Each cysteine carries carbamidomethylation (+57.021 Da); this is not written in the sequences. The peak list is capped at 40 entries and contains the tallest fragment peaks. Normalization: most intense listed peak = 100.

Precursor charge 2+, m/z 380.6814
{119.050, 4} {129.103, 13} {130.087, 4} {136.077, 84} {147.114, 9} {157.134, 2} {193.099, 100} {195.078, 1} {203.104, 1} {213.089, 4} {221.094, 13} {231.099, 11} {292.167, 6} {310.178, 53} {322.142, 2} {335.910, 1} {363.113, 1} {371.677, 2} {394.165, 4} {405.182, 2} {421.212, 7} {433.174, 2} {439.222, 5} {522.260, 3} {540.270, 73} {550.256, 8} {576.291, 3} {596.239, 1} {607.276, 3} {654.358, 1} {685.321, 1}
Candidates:
1. GYTEYK (confidence 0.95)
Mods: none; Calculated mass: 759.3439 Da; Measured neutral mass: 759.348 Da
Assigned peaks: 129.10: y1-H2O; 130.09: y1-NH3; 136.08: imm(Y); 147.11: y1; 193.10: a2; 203.10: internal TE-CO; 213.09: internal TE-H2O; 221.09: b2; 231.10: internal TE; 292.17: y2-H2O; 310.18: y2; 322.14: b3; 371.68: precursor-H2O(2+); 394.17: internal YTE; 421.21: y3-H2O; 433.17: b4-H2O; 439.22: y3; 522.26: y4-H2O; 540.27: y4; 596.24: b5-H2O; 685.32: y5-H2O

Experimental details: Origin (species): Homo sapiens. enzyme=trypsin. Fragmentation type: HCD.